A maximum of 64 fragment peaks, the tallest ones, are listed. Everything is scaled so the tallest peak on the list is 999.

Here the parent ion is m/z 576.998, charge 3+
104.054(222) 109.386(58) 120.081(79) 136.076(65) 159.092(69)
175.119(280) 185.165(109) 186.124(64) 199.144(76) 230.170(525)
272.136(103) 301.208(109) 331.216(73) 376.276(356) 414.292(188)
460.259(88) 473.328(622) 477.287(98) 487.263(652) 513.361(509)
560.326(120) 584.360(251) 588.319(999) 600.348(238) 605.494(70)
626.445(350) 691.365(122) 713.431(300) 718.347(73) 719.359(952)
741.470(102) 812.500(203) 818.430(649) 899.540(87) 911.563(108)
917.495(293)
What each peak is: 175.119 = y1, 487.263 = y4, 600.348 = y5, 713.431 = y6, 812.500 = y7, 911.563 = y8, 460.259 = b2, 588.319 = b3, 719.359 = b4, 818.430 = b5, 917.495 = b6, 272.136 = y2-NH3, 331.216 = a1, 560.326 = a3, 691.365 = a4, 199.144 = internal VV, 104.054 = imm(M), 230.170 = tag ion
Proposed peptide: [+229.1629]-ETQMVVVILPTNR, probability 98%
Molecular formula: C73[13C]4H134N19[15N]O22S
Backbone bonds with an ion: 9 of 12
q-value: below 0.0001
Source protein: Piwi-like protein 1 (piwil1, Q8UVX0)
Residues the ladder does not order: E1-T2, P10-N12

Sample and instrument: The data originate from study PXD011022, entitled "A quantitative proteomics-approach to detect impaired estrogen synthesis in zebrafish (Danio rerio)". Sampled organism(s): Danio rerio. Experimental condition: material: testis; time: 21 days exposure. The digestion used trypsin. Run on Q Exactive.